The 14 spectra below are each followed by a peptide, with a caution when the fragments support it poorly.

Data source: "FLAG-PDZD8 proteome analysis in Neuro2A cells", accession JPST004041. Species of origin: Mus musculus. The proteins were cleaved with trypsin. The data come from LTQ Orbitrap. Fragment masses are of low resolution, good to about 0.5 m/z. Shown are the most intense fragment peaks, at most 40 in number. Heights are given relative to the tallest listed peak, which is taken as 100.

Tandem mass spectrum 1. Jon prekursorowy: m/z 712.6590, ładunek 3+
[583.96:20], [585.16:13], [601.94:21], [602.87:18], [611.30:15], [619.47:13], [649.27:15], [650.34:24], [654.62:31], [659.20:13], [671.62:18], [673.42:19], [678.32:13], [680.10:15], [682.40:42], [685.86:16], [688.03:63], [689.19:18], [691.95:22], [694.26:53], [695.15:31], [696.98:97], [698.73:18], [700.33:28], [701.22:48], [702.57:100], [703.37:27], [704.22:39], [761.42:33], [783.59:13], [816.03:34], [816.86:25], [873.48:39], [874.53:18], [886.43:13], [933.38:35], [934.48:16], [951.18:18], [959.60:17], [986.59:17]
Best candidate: SSSKDSRPSQAAGDNQGDEAK with an M+1 precursor (likely, 65%); alternatively another sequence or form (long shot, 35%)
Identified fragments: b12++ at 601.94, y19+++ at 654.62, b14++ at 688.03, y14++ at 694.26, y7 at 761.42, y16++ at 816.03, y17++ at 873.48, y9 at 933.38, y9 13C at 934.48, b19++ at 959.60

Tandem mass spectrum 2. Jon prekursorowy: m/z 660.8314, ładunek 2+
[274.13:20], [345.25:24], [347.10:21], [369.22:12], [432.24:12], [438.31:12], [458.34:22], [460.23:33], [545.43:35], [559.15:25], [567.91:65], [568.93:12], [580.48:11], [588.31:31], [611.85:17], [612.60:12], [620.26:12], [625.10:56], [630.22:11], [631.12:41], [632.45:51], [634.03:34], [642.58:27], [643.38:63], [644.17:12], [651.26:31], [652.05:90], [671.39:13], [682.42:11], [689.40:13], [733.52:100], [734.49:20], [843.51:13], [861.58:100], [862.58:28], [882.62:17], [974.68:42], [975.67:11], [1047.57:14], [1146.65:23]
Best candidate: N[Deamidated]AC[Carbamidomethyl]LQTSSLAVR (near certain, 98%)
Calculated monoisotopic mass: 1319.6504 Da | Source protein: SCY1-like protein 2 (Scyl2, Q8CFE4)
Identified fragments: y2 at 274.13, y3 at 345.25, b3 at 347.10, a4 at 432.24, y4 at 458.34, b4 at 460.23, y5 at 545.43, y10++ at 567.91, b5 at 588.31, y6 at 632.45, parent-H2O++ at 652.05, b6-H2O at 671.39, b6 at 689.40, y7 at 733.52, y7 13C at 734.49, y8-H2O at 843.51, y8 at 861.58, y8 13C at 862.58, y9 at 974.68, y9 13C at 975.67, b10 at 1047.57, b11 at 1146.65

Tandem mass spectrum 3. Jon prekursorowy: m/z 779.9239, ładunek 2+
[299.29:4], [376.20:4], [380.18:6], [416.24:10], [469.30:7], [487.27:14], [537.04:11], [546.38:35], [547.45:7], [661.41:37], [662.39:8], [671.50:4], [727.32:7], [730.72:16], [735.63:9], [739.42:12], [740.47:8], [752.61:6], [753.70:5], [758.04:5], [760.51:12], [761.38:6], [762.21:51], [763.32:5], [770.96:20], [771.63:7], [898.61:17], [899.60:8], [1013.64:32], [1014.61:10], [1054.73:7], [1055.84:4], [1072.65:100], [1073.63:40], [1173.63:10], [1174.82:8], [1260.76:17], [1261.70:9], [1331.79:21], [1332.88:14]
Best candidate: VKASTPSQVN[Deamidated]GITGAK (near certain, 99%)
Calculated monoisotopic mass: 1557.8362 Da | Source protein: Myb-binding protein 1A (Mybbp1a, Q7TPV4)
Identified fragments: b3 at 299.29, y4 at 376.20, b5-H2O at 469.30, b5 at 487.27, y11++ at 537.04, y6 at 546.38, y6 13C at 547.45, y7 at 661.41, y7 13C at 662.39, b7 at 671.50, y15++ at 730.72, y8 at 760.51, y8 13C at 761.38, parent-H2O++ at 770.96, b9 at 898.61, b9 13C at 899.60, b10 at 1013.64, b10 13C at 1014.61, y11-H2O at 1054.73, y11-H2O 13C at 1055.84, y11 at 1072.65, y11 13C at 1073.63, y12 at 1173.63, y12 13C at 1174.82, y13 at 1260.76, y13 13C at 1261.70, y14 at 1331.79, y14 13C at 1332.88

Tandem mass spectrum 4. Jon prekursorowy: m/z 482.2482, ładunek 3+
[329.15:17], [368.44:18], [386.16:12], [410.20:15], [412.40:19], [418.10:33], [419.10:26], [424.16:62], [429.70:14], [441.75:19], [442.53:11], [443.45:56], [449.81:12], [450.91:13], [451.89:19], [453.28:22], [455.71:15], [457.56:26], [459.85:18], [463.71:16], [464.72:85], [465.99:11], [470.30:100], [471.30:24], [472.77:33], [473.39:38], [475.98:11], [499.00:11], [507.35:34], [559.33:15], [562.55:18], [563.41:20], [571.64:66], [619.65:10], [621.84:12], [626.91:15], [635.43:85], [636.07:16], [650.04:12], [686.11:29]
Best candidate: SSQQQTQPQKQR with an M+1 precursor (toss-up, 50%); alternatively another sequence or form (toss-up, 50%)
Identified fragments: y10+++ at 424.16, y7++ or b8++ at 443.45, y8++ or b9++ at 507.35, y4 or b5 at 559.33, y9++ or b10++ at 571.64, y10++ or b11++ at 635.43

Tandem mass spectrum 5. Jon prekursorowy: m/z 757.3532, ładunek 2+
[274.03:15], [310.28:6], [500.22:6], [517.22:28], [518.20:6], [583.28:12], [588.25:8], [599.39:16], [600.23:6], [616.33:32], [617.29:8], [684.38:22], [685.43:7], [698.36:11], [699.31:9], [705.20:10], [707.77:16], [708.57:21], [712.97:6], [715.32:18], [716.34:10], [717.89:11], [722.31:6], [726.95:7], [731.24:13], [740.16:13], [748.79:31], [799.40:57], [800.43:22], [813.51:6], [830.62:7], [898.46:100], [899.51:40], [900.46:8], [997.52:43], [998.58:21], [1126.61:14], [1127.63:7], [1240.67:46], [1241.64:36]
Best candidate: VC[Propionamide]NEVVDTC[Carbamidomethyl]LYK (very likely, 90%)
Calculated monoisotopic mass: 1512.6953 Da | Source protein: Protein phosphatase 1A (Ppm1a, P49443)
Identified fragments: b2 at 274.03, y2 at 310.28, b4-NH3 at 500.22, b4 at 517.22, b4 13C at 518.20, y4 at 583.28, a5 at 588.25, b5-NH3 at 599.39, b5-NH3 13C at 600.23, b5 at 616.33, b5 13C at 617.29, y5 at 684.38, y5 13C at 685.43, b6-NH3 at 698.36, y11++ at 707.77, b6 at 715.32, b6 13C at 716.34, parent-H2O++ at 748.79, y6 at 799.40, y6 13C at 800.43, b7-NH3 at 813.51, y7 at 898.46, y7 13C at 899.51, y8 at 997.52, y8 13C at 998.58, y9 at 1126.61, y9 13C at 1127.63, y10 at 1240.67, y10 13C at 1241.64

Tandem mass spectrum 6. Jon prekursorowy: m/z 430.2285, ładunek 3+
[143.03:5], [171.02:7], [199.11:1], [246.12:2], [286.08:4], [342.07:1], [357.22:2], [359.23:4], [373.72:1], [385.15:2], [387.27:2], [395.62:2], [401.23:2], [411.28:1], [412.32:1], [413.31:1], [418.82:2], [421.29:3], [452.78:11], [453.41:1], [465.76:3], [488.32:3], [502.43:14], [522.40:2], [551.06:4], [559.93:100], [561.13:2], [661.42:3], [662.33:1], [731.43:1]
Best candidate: GLDVNKC[Propionamide]EIAR (very likely, 90%)
Calculated monoisotopic mass: 1287.6605 Da | Source protein: Coronin-1C (Coro1c, Q9WUM4)
Identified fragments: a2 at 143.03, b2 at 171.02, y2 at 246.12, b3 at 286.08, y3 at 359.23, b4 at 385.15, y7++ at 452.78, b8++ at 465.76, y4 at 488.32, y8++ at 502.43, y9++ at 559.93

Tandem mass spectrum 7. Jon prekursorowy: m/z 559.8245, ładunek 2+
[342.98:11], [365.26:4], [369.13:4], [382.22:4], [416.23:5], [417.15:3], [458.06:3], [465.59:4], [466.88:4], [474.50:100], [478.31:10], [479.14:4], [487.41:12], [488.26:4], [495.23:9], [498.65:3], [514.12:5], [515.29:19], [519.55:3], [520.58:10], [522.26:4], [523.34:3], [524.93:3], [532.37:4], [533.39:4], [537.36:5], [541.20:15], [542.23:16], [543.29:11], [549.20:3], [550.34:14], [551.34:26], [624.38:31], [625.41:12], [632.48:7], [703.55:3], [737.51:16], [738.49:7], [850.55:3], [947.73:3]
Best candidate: GNPLLHAQLR (near certain, 99%)
Calculated monoisotopic mass: 1117.6356 Da | Source protein: Protein flightless-1 homolog (Flii, Q9JJ28)
Identified fragments: b4-NH3 at 365.26, b4 at 382.22, y3 at 416.23, y8++ at 474.50, b5-NH3 at 478.31, b5-NH3 13C at 479.14, y4 at 487.41, y4 13C at 488.26, b5 at 495.23, y5 at 624.38, y5 13C at 625.41, b6 at 632.48, b7 at 703.55, y6 at 737.51, y6 13C at 738.49, y7 at 850.55, y8 at 947.73

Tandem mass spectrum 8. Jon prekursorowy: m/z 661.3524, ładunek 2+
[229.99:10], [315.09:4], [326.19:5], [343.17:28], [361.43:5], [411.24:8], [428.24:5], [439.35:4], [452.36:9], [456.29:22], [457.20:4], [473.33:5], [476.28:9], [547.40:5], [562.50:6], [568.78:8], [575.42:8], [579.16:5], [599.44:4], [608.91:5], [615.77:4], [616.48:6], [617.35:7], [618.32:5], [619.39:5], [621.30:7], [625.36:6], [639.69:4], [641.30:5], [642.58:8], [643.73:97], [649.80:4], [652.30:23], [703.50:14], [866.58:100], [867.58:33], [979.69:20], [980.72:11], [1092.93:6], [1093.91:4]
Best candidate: NN[Deamidated]LIYQVDTLK (toss-up, 60%); alternatively N[Deamidated]NLIYQVDTLK (long shot, 35%)
The site of the modification is ambiguous.
Source protein: Leucine-rich repeat flightless-interacting protein 2 (Lrrfip2, Q91WK0)
Identified fragments (best match): b2 at 229.99, a3 at 315.09, b3-NH3 at 326.19, b3 at 343.17, y3 at 361.43, a4 at 428.24, b4-NH3 at 439.35, b4 at 456.29, b4 13C at 457.20, y4 at 476.28, y5 at 575.42, b5 at 619.39, parent-H2O++ at 652.30, y6 at 703.50, y7 at 866.58, y7 13C at 867.58, y8 at 979.69, y8 13C at 980.72

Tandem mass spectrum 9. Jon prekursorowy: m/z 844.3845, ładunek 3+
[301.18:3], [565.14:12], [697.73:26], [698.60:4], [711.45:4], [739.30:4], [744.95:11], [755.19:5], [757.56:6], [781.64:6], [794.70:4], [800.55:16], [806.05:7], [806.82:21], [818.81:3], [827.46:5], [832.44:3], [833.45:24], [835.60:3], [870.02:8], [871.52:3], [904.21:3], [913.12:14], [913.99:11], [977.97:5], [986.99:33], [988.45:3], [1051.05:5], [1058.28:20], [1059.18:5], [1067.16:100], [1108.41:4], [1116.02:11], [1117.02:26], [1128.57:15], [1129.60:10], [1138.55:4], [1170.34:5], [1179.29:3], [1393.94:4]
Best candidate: N[Deamidated]GQVC[Carbamidomethyl]FSTQDHKPC[Carbamidomethyl]NPVEKER (likely, 80%); alternatively NGQVC[Carbamidomethyl]FSTQDHKPC[Carbamidomethyl]N[Deamidated]PVEKER (long shot, 10%); alternatively NGQVC[Carbamidomethyl]FSTQ[Deamidated]DHKPC[Carbamidomethyl]NPVEKER (long shot, 5%)
The site of the modification is ambiguous.
Source protein: Protein phosphatase 1B (Ppm1b, P36993)
Identified fragments (best match): b3 at 301.18, y9++ at 565.14, y11++ at 697.73, y17+++ at 711.45, y6-H2O at 739.30, y12++ at 755.19, y6 at 757.56, y13++ at 818.81, y7 at 871.52, y15++ at 913.12, y18++ at 1116.02, y9 at 1128.57, y9 13C at 1129.60, b10 at 1138.55, b20++ at 1179.29, y11 at 1393.94

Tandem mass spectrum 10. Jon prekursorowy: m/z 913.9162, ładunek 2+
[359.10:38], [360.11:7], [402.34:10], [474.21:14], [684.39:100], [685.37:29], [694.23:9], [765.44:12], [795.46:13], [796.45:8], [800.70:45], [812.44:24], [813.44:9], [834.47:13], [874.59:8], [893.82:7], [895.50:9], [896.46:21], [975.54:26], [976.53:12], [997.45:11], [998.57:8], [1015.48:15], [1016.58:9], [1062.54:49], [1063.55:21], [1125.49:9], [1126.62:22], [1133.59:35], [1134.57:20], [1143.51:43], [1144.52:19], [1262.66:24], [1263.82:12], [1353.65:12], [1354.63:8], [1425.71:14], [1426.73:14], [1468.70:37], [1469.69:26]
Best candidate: INC[Propionamide]YEASYQPLDPDK (very likely, 90%)
Calculated monoisotopic mass: 1825.8193 Da | Source protein: 6-phosphofructo-2-kinase/fructose-2, 6-biphosphatase 3 splice variant 2 (Pfkfb3, A7UAK5)
Identified fragments: y3 at 359.10, y3 13C at 360.11, b3 at 402.34, y4 at 474.21, y6 at 684.39, y6 13C at 685.37, b5 at 694.23, b6 at 765.44, y7-NH3 at 795.46, y7-NH3 13C at 796.45, y13++ at 800.70, y7 at 812.44, y7 13C at 813.44, b7-H2O at 834.47, y8 at 975.54, y8 13C at 976.53, b8-H2O at 997.45, b8-H2O 13C at 998.57, b8 at 1015.48, b8 13C at 1016.58, y9 at 1062.54, y9 13C at 1063.55, b9-H2O at 1125.49, y10 at 1133.59, y10 13C at 1134.57, b9 at 1143.51, b9 13C at 1144.52, y11 at 1262.66, y11 13C at 1263.82, b11 at 1353.65, b11 13C at 1354.63, y12 at 1425.71, y12 13C at 1426.73, b12 at 1468.70, b12 13C at 1469.69

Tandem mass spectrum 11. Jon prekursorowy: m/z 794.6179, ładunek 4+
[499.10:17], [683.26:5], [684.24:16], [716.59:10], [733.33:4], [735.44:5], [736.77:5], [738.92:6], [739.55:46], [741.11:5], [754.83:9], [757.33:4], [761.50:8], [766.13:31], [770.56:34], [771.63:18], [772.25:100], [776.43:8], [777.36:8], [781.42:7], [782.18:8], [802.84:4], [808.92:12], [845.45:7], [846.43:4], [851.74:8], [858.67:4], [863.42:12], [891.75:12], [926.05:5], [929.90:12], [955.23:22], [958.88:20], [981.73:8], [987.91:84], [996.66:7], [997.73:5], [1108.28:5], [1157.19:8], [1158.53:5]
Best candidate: SQSSDTEQPS[Phospho]PTSGGGKVAAVQPPEEGPSRK (likely, 80%); alternatively SQSSDTEQPSPTS[Phospho]GGGKVAAVQPPEEGPSRK (long shot, 5%); alternatively another sequence or form (long shot, 15%)
The site of the modification is ambiguous.
Source protein: Eukaryotic translation initiation factor 4B (Eif4b, Q8BGD9)
Identified fragments (best match): y9++ at 499.10, y22+++ at 739.55, b15-H2O++ at 754.83, parent-H3PO4++++ at 770.56, b8 at 863.42, y29+++ at 987.91, y9 at 996.66, y9 13C at 997.73, y23-H3PO4++ at 1108.28, y23++ at 1157.19

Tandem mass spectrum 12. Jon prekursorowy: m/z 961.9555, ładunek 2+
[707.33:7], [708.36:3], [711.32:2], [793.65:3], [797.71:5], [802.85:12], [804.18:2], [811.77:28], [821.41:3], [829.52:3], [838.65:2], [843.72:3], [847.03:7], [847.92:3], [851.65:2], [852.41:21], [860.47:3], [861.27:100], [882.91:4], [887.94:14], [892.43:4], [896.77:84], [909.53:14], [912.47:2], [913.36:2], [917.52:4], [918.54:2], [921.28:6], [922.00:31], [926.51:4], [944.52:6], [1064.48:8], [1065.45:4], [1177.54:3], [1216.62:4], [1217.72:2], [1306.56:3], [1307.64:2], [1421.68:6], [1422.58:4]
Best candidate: PHKDNDGGAGDLEDSLVAL (near certain, 99%)
Calculated monoisotopic mass: 1921.9017 Da | Source protein: Protein phosphatase 1B (Ppm1b, P36993)
Identified fragments: b6 at 707.33, b6 13C at 708.36, b16-NH3++ or b16-H2O++ at 802.85, b16++ at 811.77, b8 at 821.41, b17++ at 861.27, b9 at 892.43, b18++ at 896.77, b11 at 1064.48, b11 13C at 1065.45, b12 at 1177.54, y13 at 1216.62, y13 13C at 1217.72, b13 at 1306.56, b13 13C at 1307.64, b14 at 1421.68, b14 13C at 1422.58

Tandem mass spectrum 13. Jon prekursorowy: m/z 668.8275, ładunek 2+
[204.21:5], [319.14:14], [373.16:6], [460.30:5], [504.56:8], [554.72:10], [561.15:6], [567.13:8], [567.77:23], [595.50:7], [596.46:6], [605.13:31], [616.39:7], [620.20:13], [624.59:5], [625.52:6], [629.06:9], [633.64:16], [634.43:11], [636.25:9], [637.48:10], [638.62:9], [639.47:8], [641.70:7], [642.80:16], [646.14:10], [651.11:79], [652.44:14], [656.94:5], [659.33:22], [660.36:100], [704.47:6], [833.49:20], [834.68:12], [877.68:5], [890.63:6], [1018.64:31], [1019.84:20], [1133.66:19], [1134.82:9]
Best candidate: RSESPFEGKN[Deamidated]GK (near certain, 99%)
Calculated monoisotopic mass: 1335.6419 Da | Source protein: Microtubule-associated protein 1B (Map1b, P14873)
Identified fragments: y2 at 204.21, y3 at 319.14, b3 at 373.16, b4 at 460.30, y5 at 504.56, y6-NH3 at 616.39, y6 at 633.64, b6 at 704.47, b7 at 833.49, b7 13C at 834.68, y8 at 877.68, b8 at 890.63, b9 at 1018.64, b9 13C at 1019.84, b10 at 1133.66, b10 13C at 1134.82

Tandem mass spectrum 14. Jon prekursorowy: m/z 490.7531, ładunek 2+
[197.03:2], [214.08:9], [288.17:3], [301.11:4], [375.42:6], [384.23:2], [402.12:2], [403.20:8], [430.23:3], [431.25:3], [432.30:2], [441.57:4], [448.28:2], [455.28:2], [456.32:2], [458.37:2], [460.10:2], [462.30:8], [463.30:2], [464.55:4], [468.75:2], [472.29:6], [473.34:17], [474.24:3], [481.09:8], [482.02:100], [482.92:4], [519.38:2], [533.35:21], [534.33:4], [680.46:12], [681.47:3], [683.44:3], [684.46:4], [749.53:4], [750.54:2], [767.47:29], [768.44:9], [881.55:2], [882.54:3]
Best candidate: VNSFAC[Propionamide]LR (very likely, 90%)
Calculated monoisotopic mass: 979.4909 Da | Source protein: Monofunctional C1-tetrahydrofolate synthase, mitochondrial (Mthfd1l, Q3V3R1)
Identified fragments: b2-NH3 at 197.03, b2 at 214.08, y2 at 288.17, b3 at 301.11, y6++ at 384.23, b4-H2O at 430.23, b4-NH3 at 431.25, b4 at 448.28, y3 at 462.30, y3 13C at 463.30, parent-H2O++ at 482.02, b5 at 519.38, y4 at 533.35, y4 13C at 534.33, y5 at 680.46, y5 13C at 681.47, y6-H2O at 749.53, y6 at 767.47, y6 13C at 768.44